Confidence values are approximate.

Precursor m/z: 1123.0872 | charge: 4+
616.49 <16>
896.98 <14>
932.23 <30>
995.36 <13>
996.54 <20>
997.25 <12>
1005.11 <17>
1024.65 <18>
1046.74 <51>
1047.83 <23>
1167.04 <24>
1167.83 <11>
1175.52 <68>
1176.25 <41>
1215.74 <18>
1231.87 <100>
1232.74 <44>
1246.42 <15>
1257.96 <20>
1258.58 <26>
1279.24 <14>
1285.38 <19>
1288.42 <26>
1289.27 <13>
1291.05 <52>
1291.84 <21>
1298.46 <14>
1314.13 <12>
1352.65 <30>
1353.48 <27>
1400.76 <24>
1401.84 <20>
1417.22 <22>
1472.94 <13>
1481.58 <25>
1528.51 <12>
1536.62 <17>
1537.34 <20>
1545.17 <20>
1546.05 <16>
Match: LLQLKSEEMQTVQQEQLLQETQALQ[Deamidated]QSFLSEKDSLLQR
Probability: 0.15
Not ruled out: LLQLKSEEMQTVQQEQLLQETQALQQ[Deamidated]SFLSEKDSLLQR, probability 0.15; LLQLKSEEMQTVQQEQLLQETQALQQSFLSEKDSLLQR via the M+1 peak, probability 0.15; LLQLKSEEMQTVQQEQLLQETQ[Deamidated]ALQQSFLSEKDSLLQR, probability 0.15; something else, probability 0.40
Precursor neutral mass: 4488.320 Da
Assignments for the first candidate:
y21++ 1231.87
y20++ 1175.52
y23++ 1352.65
y25++ 1481.58
b12 1400.76
y24++ 1417.22
b12 isotope 1401.84
y17++ 996.54
y26++ 1545.17
y5 616.49
y15++ 896.98
b22++ 1314.13

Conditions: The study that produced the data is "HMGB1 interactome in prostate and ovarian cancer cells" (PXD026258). The sample derives from Homo sapiens. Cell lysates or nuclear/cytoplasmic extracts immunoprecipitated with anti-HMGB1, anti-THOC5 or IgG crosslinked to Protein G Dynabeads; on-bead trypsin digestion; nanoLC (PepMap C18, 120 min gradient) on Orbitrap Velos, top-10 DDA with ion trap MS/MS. Recorded for this sample: material: cancer cells. Enzyme: trypsin. The fragmentation method was CID, and the measurements were made on LTQ Orbitrap Velos. Fragment m/z values are accurate only to about 0.5.